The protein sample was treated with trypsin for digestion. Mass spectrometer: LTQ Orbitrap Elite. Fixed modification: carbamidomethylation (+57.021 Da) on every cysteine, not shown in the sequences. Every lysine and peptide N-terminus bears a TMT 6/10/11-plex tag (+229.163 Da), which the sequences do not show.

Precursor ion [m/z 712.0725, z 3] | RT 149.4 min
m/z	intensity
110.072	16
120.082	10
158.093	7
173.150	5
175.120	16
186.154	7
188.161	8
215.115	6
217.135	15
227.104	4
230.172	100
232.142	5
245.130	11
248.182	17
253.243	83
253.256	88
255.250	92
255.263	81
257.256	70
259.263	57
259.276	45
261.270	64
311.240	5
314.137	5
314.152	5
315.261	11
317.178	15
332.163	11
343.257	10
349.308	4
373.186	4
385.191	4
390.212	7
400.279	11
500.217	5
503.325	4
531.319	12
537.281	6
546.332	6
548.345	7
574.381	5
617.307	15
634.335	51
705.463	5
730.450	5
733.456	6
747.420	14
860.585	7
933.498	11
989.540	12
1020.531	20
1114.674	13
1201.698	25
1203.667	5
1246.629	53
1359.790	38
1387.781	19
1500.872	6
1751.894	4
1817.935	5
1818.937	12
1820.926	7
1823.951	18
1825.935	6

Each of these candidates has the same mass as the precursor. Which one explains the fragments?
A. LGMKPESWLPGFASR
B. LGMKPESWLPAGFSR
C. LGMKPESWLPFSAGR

Choice C (LGMKPESWLPFSAGR). Matched b and y ions by option: 14 for A, 14 for B and 16 for C.

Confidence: near certain
Annotated peaks: 120.082 (F immonium), 158.093 (y1-17), 175.120 (y1), 215.115 (y2-17), 230.172 (whole tag), 232.142 (y2), 314.137 (int(PES)), 314.152 (int(PFS-18)), 315.261 (a1), 332.163 (int(PFS)), 343.257 (b1), 373.186 (y4-17), 390.212 (y4), 400.279 (b2), 500.217 (int(PESW)), 503.325 (a3), 531.319 (b3), 537.281 (y5), 546.332 (int(GMK)), 617.307 (y6-17), 634.335 (y6), 747.420 (y7), 933.498 (y8), 1020.531 (y9), 1114.674 (b6), 1201.698 (b7), 1246.629 (y11), 1359.790 (a8), 1387.781 (b8), 1500.872 (b9)